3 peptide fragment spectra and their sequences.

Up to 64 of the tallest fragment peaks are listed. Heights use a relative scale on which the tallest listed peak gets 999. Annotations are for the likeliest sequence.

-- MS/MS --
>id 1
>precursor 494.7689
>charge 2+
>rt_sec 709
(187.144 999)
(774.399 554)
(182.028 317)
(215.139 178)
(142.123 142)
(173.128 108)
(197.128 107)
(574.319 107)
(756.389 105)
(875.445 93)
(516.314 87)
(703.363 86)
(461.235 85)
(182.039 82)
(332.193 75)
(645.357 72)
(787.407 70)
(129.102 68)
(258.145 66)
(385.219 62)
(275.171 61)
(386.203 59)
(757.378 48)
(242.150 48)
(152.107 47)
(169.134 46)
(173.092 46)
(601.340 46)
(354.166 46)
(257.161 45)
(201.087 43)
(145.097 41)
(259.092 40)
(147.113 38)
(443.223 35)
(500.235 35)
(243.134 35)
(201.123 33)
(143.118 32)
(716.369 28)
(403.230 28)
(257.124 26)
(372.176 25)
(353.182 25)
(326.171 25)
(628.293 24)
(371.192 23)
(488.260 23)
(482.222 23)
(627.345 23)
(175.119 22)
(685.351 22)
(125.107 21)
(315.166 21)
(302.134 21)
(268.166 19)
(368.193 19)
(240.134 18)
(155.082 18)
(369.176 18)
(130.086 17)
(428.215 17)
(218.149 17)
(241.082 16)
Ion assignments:
147.113 → y1 +K
218.149 → y2 +A
332.193 → y3 +N
461.235 → y4 +E
574.319 → y5 +I
703.363 → y6 +E
774.399 → y7 +A
875.445 → y8 +T
215.139 → b2 +LT
129.102 → y1-H2O
130.086 → y1-NH3
201.123 → y2-NH3
315.166 → y3-NH3
443.223 → y4-H2O
685.351 → y6-H2O
756.389 → y7-H2O
757.378 → y7-NH3
197.128 → b2-H2O
268.166 → b3-H2O
187.144 → a2
145.097 → int. TA-CO
155.082 → int. TA-H2O
173.092 → int. TA
201.087 → int. AE
243.134 → int. EI
302.134 → int. TAE
354.166 → int. EIE-H2O
372.176 → int. EIE
428.215 → int. IENA
Rank 1: LTAEIENAK (90%)
Neutral mass: 987.523 Da
Order not shown by the fragments: none

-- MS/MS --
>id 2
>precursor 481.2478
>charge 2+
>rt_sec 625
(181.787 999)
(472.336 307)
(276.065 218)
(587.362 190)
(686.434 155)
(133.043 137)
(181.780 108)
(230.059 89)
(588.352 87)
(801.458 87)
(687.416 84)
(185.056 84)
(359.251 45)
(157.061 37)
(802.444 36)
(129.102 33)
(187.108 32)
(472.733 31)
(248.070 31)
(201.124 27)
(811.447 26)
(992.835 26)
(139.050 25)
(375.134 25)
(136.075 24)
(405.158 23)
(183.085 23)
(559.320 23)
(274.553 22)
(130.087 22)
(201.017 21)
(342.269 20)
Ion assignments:
359.251 → y2 +R(me)R(me)
472.336 → y3 +I
587.362 → y4 +D
686.434 → y5 +V
801.458 → y6 +D
276.065 → b2 +C(cam)D
375.134 → b3 +V
133.043 → a1
248.070 → a2
472.733 → precursor-NH3 2+
Rank 1: C(cam)DVDIR(me)R(me) (90%)
Neutral mass: 960.481 Da
Order not shown by the fragments: none

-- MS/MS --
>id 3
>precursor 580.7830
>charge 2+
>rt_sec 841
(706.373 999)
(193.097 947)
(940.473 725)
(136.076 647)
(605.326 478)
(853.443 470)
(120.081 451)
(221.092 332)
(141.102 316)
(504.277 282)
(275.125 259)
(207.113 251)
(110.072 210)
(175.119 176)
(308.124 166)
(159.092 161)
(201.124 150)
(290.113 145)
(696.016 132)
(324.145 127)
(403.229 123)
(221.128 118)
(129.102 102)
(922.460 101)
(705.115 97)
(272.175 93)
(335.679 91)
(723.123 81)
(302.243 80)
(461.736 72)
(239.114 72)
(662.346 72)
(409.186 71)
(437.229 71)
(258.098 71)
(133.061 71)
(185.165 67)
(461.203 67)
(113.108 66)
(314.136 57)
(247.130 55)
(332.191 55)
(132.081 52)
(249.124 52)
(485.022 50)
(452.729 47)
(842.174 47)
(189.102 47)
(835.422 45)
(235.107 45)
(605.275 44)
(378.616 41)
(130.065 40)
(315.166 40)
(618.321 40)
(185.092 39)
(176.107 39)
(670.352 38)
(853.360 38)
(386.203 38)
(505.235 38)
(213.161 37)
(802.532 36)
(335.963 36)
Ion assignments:
332.191 → y2 +E(me)R(me)
403.229 → y3 +A
504.277 → y4 +T
605.326 → y5 +T
706.373 → y6 +T
853.443 → y7 +F
940.473 → y8 +S
221.092 → b2 +GY
308.124 → b3 +S
315.166 → y2-NH3
386.203 → y3-NH3
922.460 → y8-H2O
461.736 → y8-H2O 2+
290.113 → b3-H2O
193.097 → a2
207.113 → int. SF-CO
221.128 → int. FT-CO
235.107 → int. SF
249.124 → int. FT
120.081 → immonium F
136.076 → immonium Y
Rank 1: GYSFTTTAE(me)R(me) (90%)
Neutral mass: 1159.551 Da
Order not shown by the fragments: G1-Y2, E9-R10

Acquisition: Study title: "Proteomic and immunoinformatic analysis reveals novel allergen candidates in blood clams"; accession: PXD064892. The protease used was trypsin. Instrument of acquisition: Orbitrap Exploris 240.